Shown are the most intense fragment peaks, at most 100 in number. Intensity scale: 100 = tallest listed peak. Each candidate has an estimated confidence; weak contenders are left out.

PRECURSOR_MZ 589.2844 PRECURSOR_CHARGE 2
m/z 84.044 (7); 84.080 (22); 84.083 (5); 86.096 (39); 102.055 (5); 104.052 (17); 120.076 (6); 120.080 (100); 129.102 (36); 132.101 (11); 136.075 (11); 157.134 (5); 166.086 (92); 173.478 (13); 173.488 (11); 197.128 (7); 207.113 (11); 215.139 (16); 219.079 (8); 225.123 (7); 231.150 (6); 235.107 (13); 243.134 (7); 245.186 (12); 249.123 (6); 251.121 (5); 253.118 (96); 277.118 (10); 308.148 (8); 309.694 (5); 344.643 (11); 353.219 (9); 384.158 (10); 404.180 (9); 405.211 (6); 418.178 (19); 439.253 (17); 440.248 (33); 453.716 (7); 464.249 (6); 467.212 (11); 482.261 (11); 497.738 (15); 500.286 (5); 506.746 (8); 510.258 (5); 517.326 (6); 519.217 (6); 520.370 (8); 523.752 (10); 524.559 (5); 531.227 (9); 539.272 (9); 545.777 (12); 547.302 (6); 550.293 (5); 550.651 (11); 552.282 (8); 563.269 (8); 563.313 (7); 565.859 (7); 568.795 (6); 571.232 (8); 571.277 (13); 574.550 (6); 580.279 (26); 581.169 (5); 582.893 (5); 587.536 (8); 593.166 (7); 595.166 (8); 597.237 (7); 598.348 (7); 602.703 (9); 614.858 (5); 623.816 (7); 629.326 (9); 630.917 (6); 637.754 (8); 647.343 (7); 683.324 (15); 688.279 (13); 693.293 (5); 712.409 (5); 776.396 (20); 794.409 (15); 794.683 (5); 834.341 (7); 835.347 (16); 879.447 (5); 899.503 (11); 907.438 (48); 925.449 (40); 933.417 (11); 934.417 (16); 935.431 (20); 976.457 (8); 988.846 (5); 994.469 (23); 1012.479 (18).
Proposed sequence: ELKEFFMSF [99%]
Modified residues: none; Formula: C57H80N10O15S; Calculated monoisotopic mass: 1176.5525 Da; Precursor error: +1.5 ppm; Matched intensity: 55%; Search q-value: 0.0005; Protein: Ras GTPase-activating protein-binding protein 2 (G3BP2, Q9UN86); Neutral mass: 1176.554 Da; Stretches of unproven order: E1-L2, K3-F5
Annotation: 84.044 imm E-H2O, 84.080 imm K-NH3, 86.096 imm L/I, 102.055 a1, 104.052 imm M, 120.080 imm F, 166.086 y1, 215.139 a2, 219.079 internal MS, 225.123 b2-H2O, 235.107 y2-H2O, 243.134 b2, 249.123 internal EF-CO, 253.118 y2, 277.118 internal EF, 353.219 b3-H2O, 384.158 y3, 405.211 internal KEF, 482.261 b4-H2O, 497.738 b8-H2O++, 506.746 b8++, 531.227 y4, 552.282 internal KEFF, 580.279 p-H2O++, 629.326 b5-H2O, 647.343 b5, 776.396 b6-H2O, 794.409 b6, 907.438 b7-H2O, 925.449 b7, 935.431 y7, 994.469 b8-H2O, 1012.479 b8

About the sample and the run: The sample was sourced from Homo sapiens. Experimental condition: run type: fraction series; strain: SK-N-MC expressing HLA-A*02:01; material: cells; health: Ewing sarcoma; treatment: interferon gamma; dose: 100 IU/mL; time: 24 h; extract: HLA class I peptides (bb7.2 immunoprecipitation); fraction: 1. No protease step here; the peptides were measured undigested. Measured on Orbitrap Fusion (HCD).